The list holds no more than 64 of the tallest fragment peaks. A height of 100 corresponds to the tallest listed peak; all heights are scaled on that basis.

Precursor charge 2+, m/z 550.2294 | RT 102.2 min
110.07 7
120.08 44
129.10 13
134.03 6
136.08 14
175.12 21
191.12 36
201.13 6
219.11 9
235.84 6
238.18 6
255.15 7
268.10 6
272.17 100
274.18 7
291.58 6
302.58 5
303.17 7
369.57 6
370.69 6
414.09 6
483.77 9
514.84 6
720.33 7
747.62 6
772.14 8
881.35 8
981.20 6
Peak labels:
120.08 F immonium
175.12 y(1)
191.12 a(2)
219.11 b(2)
255.15 y(2)-17
272.17 y(2)
720.33 y(6)
881.35 y(7)
Top hit: AFC[+58.0055]GFEDPR
Conf.: 0.99
Competing matches: none
Chemical formula: C48H66N12O16S | Calculated monoisotopic mass: 1098.4440 Da | Mass error: +0.2 ppm | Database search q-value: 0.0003 | Protein's organism: Homo sapiens | Neutral mass: 1098.444 Da | Order not fixed by the main ion series: A1-F2, G4-D7

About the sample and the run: The sample was obtained from Homo sapiens. The sample: material: immortalized podocytes, streptavidin pulldown; treatment: BioID bait Cdc42; genotype: nucleotide-free mutant. Proteins were subjected to digestion with trypsin. Acquired on Orbitrap Fusion.